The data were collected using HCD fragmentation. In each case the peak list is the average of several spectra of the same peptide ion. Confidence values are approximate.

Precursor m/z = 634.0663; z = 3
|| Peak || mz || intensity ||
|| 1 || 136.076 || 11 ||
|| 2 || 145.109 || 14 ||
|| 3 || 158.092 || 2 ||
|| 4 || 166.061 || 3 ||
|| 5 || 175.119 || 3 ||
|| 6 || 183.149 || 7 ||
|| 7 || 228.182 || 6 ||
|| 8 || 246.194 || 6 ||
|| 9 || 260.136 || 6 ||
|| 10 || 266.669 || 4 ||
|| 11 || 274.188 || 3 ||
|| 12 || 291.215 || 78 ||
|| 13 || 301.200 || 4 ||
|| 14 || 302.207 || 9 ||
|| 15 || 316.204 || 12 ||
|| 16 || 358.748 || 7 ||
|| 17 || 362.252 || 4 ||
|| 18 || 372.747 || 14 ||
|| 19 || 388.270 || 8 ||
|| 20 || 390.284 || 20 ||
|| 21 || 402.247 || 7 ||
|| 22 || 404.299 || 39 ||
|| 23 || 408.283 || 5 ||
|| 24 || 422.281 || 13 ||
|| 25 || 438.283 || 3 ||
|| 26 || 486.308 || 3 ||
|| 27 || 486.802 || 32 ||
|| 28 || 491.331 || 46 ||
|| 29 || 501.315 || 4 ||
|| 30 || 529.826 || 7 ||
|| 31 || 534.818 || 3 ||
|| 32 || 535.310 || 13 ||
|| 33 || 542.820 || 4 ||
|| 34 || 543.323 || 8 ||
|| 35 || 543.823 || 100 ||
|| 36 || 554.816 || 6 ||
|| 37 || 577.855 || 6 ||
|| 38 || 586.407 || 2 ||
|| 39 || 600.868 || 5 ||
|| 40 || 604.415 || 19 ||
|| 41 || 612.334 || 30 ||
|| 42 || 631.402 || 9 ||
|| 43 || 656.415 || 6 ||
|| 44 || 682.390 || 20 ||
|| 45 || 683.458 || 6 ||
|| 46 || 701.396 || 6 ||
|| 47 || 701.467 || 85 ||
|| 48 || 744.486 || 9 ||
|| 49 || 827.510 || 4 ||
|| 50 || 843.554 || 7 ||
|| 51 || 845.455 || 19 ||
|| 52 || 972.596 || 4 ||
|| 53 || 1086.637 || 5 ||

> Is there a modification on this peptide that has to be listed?
Yep: an iTRAQ 4-plex tag on the N-terminus, an iTRAQ 4-plex tag on K2 and an iTRAQ 4-plex tag on K13.

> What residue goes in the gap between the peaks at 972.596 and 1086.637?
Here the gap is 114.041, a match for asparagine (N) with its residue mass of 114.043.

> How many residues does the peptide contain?
Number of residues: 13.

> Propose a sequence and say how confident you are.
* [iTRAQ4plex]-DK[iTRAQ4plex]VLVENIPLTVK[iTRAQ4plex] (prob. 99%)

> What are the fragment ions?
whole tag: 145.109
b1: 260.136
b2 2+: 266.669
y1-NH3: 274.188
y1: 291.215
b3 2+: 316.204
b4 2+: 372.747
y2: 390.284
b5 2+: 422.281
b6 2+: 486.802
y3: 491.331
b7-H2O 2+: 534.818
b7-NH3 2+: 535.310
b7 2+: 543.823
y4-H2O: 586.407
y4: 604.415
b3: 631.402
y5-H2O: 683.458
y5: 701.467
b4: 744.486
b5: 843.554
b6: 972.596
b7: 1086.637

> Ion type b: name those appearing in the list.
b1, b2, b3, b4, b5, b6 and b7.